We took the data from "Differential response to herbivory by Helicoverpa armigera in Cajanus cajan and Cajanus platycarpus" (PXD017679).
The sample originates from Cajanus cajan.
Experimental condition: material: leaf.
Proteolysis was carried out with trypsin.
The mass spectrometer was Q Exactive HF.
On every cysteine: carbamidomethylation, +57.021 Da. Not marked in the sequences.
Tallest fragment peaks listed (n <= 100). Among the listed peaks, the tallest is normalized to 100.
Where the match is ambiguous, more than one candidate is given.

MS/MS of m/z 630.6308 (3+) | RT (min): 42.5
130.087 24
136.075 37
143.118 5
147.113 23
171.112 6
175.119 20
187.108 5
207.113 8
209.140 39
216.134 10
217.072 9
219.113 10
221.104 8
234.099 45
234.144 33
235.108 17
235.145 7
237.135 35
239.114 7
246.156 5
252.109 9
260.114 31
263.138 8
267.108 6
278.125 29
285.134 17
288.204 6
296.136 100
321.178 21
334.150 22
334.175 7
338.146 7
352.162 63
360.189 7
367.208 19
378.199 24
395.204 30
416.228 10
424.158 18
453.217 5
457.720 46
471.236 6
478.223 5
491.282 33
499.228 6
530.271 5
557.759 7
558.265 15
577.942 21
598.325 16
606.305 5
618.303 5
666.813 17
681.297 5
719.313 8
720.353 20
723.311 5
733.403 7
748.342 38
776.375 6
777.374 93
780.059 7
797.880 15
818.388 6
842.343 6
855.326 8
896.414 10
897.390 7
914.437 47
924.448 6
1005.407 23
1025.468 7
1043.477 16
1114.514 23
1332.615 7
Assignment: GTHVYAFAEHGNDLGSSK, probability 99%
Modifications: none
Precursor mass error: +0.1 ppm
Intensity explained: 78%
Bonds covered: 15 of 17
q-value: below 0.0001
Protein's organism: Cajanus cajan
Peak identities: 147.113 (y1 +K) | 234.144 (y2 +S) | 321.178 (y3 +S) | 378.199 (y4 +G) | 491.282 (y5 +L) | 606.305 (y6 +D) | 720.353 (y7 +N) | 777.374 (y8 +G) | 914.437 (y9 +H) | 457.720 (y9++) | 1043.477 (y10 +E) | 1114.514 (y11 +A) | 557.759 (y11++) | 1332.615 (y13 +AF) | 666.813 (y13++) | 748.342 (y14++ +Y) | 797.880 (y15++ +V) | 577.942 (y16+++ +H) | 296.136 (b3 +GTH) | 395.204 (b4 +V) | 558.265 (b5 +Y) | 776.375 (b7 +AF) | 130.087 (y1-NH3) | 216.134 (y2-H2O) | 360.189 (y4-H2O) | 352.162 (y7-NH3++) | 896.414 (y9-H2O) | 1025.468 (y10-H2O) | 278.125 (b3-H2O) | 367.208 (a4) | 530.271 (a5) | 143.118 (int(LG-CO)) | 171.112 (int(LG)) | 207.113 (int(YA-CO)) | 209.140 (int(HV-CO)) | 219.113 (int(AF)) | 221.104 (int(TH-H2O)) | 235.108 (int(YA)) | 235.145 (int(VY-CO)) | 237.135 (int(HV)) | 239.114 (int(TH)) | 263.138 (int(VY)) | 267.108 (int(EH)) | 334.175 (int(VYA)) | 338.146 (int(AEH)) | 424.158 (int(HGND)) | 453.217 (int(YAFA)) | 471.236 (int(HVYA)) | 136.075 (Y immonium)